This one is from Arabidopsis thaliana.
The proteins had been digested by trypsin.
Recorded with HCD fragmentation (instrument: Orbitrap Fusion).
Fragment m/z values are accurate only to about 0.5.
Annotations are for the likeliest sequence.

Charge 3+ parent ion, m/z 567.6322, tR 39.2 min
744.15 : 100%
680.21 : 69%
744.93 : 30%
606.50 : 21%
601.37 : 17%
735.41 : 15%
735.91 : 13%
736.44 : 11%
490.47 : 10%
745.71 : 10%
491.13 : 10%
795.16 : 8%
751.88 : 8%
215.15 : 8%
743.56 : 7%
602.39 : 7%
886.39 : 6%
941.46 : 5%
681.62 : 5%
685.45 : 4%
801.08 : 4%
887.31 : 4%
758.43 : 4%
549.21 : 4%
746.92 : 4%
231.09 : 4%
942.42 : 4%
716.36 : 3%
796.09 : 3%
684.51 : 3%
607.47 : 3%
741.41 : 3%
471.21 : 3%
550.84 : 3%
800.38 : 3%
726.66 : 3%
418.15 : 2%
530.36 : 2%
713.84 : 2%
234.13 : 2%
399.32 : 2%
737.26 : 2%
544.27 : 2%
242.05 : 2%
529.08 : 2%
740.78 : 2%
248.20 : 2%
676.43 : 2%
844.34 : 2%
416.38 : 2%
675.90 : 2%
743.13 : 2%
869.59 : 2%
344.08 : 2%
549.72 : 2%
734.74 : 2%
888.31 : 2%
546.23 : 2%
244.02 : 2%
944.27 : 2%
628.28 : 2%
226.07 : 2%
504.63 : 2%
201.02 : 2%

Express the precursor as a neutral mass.
First m/z − 1.00728, then × 3: 1699.875 Da.

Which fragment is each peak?
544.27 -> y5, 601.37 -> y6 +G, 716.36 -> y7 +D, 941.46 -> y9 +PQ, 471.21 -> y9²⁺, 606.50 -> y11²⁺ +NR, 680.21 -> y12²⁺ +F, 744.15 -> y13²⁺ +Q, 800.38 -> y14²⁺ +L, 215.15 -> b2 +TL, 550.84 -> b9²⁺, 490.47 -> b4 or y13-H2O³⁺, 602.39 -> y6 iso1, 942.42 -> y9 iso1

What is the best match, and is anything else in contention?
TLQFNRPQDGGAQLR
Posterior probability: 0.99
Other contenders: none

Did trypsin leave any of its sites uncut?
No, none.

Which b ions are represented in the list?
b2 and b9.

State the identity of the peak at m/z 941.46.
Assignment for m/z 941.46: y9, i.e. the last 9 residues (PQDGGAQLR), charge 1+.